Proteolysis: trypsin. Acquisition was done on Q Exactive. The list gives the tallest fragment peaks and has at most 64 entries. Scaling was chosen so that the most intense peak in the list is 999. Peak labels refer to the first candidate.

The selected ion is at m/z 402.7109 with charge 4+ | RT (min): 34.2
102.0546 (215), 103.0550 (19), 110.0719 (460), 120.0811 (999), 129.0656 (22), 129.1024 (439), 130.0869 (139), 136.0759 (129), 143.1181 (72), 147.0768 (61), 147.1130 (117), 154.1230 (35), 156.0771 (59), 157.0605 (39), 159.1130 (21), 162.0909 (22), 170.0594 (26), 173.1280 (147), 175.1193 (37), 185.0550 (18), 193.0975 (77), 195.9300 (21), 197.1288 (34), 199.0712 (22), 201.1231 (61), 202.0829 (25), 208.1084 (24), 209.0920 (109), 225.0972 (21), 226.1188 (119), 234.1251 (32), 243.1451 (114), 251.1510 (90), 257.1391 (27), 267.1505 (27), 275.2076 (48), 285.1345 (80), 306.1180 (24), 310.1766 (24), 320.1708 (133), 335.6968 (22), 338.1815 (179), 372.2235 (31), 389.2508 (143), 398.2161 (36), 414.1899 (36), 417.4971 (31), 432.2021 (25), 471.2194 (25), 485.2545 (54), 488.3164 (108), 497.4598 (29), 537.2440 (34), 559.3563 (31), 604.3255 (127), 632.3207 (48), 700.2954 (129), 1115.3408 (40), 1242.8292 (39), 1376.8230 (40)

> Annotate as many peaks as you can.
Imm-E 102.0546, Imm-H 110.0719, Imm-F 120.0811, y1-H2O 129.1024, y1-NH3 130.0869, y1 147.1130, a2 173.1280, b2 201.1231, SN internal 202.0829, b4-H2O++ 234.1251, NK internal 243.1451, IH internal 251.1510, HF-CO internal 257.1391, y2 275.2076, HF internal 285.1345, b3-H2O 320.1708, y6-H2O++ 335.6968, b3 338.1815, y3-NH3 372.2235, y3 389.2508, IHF internal 398.2161, HFF internal 432.2021, b4 485.2545, y4 488.3164, y5 559.3563, a5 604.3255, b5 632.3207

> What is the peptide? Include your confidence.
#1 SIHFFSSNEAVNKK (99%)

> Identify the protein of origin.
Pyruvate, phosphate dikinase (FUT82_10535, A0AAE6IU69, Treponema phagedenis), residues 6 to 19 (shared; other genes: 1).

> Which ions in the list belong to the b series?
b2, b3, b4 and b5.

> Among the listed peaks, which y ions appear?
y1, y2, y3, y4 and y5.